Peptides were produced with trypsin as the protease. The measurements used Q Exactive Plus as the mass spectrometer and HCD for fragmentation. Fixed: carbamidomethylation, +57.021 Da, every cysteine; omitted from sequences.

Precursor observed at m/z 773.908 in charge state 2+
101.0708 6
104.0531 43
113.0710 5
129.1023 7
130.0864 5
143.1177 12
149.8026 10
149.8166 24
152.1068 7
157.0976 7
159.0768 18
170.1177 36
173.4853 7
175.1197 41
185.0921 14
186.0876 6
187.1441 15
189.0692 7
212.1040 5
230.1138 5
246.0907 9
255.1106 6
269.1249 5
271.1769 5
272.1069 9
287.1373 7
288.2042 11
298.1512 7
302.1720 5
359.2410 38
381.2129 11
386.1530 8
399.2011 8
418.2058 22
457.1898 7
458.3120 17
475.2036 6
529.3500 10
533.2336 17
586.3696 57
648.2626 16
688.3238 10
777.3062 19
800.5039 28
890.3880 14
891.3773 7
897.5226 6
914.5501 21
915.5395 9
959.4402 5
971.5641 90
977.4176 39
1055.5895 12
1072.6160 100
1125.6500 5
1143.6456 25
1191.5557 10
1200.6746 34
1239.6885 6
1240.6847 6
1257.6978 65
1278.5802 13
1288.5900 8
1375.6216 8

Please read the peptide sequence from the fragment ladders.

Converting the precursor at m/z 773.908 (2+) to neutral mass gives 1545.801 Da.

For the y series, read from the C-terminus and start from water plus a proton (19.018):
y1 175.1197: +156.1019 = R
y2 288.2042: +113.0845 = L/I
y3 359.2410: +71.0368 = A
y4 458.3120: +99.0710 = V
y5 529.3500: +71.0380 = A
y6 586.3696: +57.0196 = G
y(n) 800.5039: +214.1343 = perhaps L/I + T (order unknown)
y(n) 914.5501: +114.0462 = N
y(n) 971.5641: +57.0140 = G
y(n) 1072.6160: +101.0519 = T
y(n) 1143.6456: +71.0296 = A
y(n) 1200.6746: +57.0290 = G
y(n) 1257.6978: +57.0232 = G
MH+ exceeds the last y ion by 289.11, corresponding to residues left unassigned

Starting from a proton (1.007), the b series reads from the N-terminus:
b2 159.0768: +158.0695 = perhaps A + S, or G + T (order unknown)
b(n) 475.2036: +316.1268 = perhaps C(+57.02) + R (order unknown)

Between the cleavages of b 159.0768 and y 1257.6978, by the precursor mass: 131.04 = M

The steps fix {158.0695}MGGATGN{214.1343}GAVALR, where a mass stands for residues that they leave open. Any L could be I.

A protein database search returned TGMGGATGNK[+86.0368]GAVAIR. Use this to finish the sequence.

- TG: calculated 158.069, observed 158.0695
- K[+86.0368]: calculated 214.132, observed 214.1343
Whole peptide: calculated 1545.793 Da, measured 1545.801.

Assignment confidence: fairly confident
Fragment annotation: [(104.0531, "imm. M"), (159.0768, "b2"), (175.1197, "y1"), (186.0876, "internal GGA"), (189.0692, "internal GM"), (212.1040, "internal GAT-18"), (230.1138, "internal GAT"), (246.0907, "internal GMG"), (271.1769, "y2-17"), (272.1069, "b3-18"), (287.1373, "internal GGAT"), (288.2042, "y2"), (359.2410, "y3"), (386.1530, "b5-18"), (457.1898, "b6-18"), (458.3120, "y4"), (475.2036, "b6"), (529.3500, "y5"), (586.3696, "y6"), (800.5039, "y7"), (897.5226, "y8-17"), (914.5501, "y8"), (971.5641, "y9"), (1055.5895, "y10-17"), (1072.6160, "y10"), (1125.6500, "y11-18"), (1143.6456, "y11"), (1200.6746, "y12"), (1239.6885, "y13-18"), (1240.6847, "y13-18+i"), (1257.6978, "y13")]